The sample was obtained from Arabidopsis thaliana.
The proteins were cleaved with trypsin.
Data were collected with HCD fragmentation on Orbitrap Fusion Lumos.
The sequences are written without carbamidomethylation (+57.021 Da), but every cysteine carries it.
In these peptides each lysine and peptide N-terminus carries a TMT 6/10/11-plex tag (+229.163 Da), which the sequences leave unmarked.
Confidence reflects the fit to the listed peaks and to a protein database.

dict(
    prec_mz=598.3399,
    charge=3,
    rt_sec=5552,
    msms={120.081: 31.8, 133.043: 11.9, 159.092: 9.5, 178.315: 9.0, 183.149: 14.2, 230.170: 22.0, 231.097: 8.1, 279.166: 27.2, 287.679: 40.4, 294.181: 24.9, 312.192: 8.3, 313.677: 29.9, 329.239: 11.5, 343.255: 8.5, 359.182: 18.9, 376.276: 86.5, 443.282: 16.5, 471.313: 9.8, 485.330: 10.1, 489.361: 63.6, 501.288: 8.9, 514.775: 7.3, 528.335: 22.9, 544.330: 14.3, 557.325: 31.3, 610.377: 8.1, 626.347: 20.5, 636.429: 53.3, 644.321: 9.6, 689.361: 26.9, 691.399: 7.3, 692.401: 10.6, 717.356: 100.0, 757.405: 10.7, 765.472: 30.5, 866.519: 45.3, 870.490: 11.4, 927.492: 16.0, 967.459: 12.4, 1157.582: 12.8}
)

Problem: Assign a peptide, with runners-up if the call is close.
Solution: VNNCPLTEFLK, 99%

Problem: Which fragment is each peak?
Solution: imm F = 120.081 | imm C(cam) = 133.043 | cleaved tag = 230.170 | int(TE) = 231.097 | int(PLT-H2O) = 294.181 | int(PLT) = 312.192 | b(1) = 329.239 | y(1) = 376.276 | b(2) = 443.282 | y(2) = 489.361 | b(3) = 557.325 | y(3) = 636.429 | a(4) = 689.361 | b(4) = 717.356 | y(4) = 765.472 | y(5) = 866.519 | b(6) = 927.492 | b(8) = 1157.582

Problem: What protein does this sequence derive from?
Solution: HSR201 like protein (At4g15390, Q0WLD8), residues 113 to 123; it is shared, with other genes numbering 1.